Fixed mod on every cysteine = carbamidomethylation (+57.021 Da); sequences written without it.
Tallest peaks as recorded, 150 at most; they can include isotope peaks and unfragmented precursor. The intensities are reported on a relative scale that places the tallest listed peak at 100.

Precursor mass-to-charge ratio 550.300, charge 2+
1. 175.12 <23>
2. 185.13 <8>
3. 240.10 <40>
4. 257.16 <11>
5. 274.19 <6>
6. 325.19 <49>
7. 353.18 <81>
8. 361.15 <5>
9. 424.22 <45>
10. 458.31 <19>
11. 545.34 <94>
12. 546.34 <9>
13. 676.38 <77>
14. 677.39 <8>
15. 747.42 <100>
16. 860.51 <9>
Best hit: [Gln->pyro-Glu]-QQIAMSAIVR
ID confidence: 0.99
Next best: -
Mods: cyclisation to pyroglutamate on the N-terminus | Calculated mass: 1098.5856 Da | Intensity explained: 99% | Backbone bonds with an ion: 7 of 9 | Taxon: Homo sapiens
Identified fragments: [(175.12, "y1"), (185.13, "internal IA"), (240.10, "b2"), (257.16, "y2-NH3"), (274.19, "y2"), (325.19, "a3"), (353.18, "b3"), (361.15, "internal AMSA"), (424.22, "b4"), (458.31, "y4"), (545.34, "y5"), (546.34, "y5 13C"), (676.38, "y6"), (747.42, "y7"), (860.51, "y8")]

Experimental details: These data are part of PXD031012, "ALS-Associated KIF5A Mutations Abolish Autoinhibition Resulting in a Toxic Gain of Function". The sample analysed here came from Homo sapiens. Conditions of this sample: strain: SK-N-AS; material: cell lysate; genotype: V5-KIF5A wild type; treatment: anti-V5 immunoprecipitation; time: 24 h after transfection; extract: V5 immunoprecipitate eluate; method: nanoLC C18, positive mode, DDA, Q Exactive. The proteins underwent trypsin digestion.